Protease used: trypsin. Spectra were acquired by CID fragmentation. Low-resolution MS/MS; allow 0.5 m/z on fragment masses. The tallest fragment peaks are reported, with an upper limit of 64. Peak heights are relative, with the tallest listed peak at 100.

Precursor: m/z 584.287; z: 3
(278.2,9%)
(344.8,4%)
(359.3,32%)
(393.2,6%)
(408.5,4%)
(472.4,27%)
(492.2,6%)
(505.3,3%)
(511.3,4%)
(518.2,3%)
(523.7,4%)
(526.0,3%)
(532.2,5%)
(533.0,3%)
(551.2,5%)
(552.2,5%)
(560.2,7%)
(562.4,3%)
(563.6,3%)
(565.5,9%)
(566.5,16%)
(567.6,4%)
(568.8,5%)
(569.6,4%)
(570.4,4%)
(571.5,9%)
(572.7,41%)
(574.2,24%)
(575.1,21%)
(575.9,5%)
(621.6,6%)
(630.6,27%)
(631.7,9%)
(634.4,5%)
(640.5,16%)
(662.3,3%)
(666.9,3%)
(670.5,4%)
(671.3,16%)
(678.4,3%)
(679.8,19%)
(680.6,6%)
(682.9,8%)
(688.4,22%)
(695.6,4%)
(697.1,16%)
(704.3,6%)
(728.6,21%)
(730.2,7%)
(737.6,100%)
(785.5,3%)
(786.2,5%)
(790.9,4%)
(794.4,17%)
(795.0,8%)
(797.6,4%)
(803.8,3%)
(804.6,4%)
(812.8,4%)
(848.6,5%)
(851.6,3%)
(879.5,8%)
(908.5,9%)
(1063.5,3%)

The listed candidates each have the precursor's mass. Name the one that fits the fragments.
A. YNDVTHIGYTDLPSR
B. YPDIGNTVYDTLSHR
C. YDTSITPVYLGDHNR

YNDVTHIGYTDLPSR (A).

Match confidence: high, 99%
Assignments:
m/z 278.2: b2
m/z 344.8: y6(2+)
m/z 359.3: y3
m/z 393.2: b3
m/z 472.4: y4
m/z 492.2: b4
m/z 511.3: y9(2+)
m/z 570.4: y5-NH3
m/z 630.6: y11(2+)
m/z 640.5: b11(2+)
m/z 679.8: y12(2+)
m/z 688.4: y6
m/z 697.1: b12(2+)
m/z 728.6: y13-H2O(2+)
m/z 737.6: y13(2+)
m/z 794.4: y14(2+)
m/z 851.6: y7
m/z 908.5: y8
m/z 1063.5: b9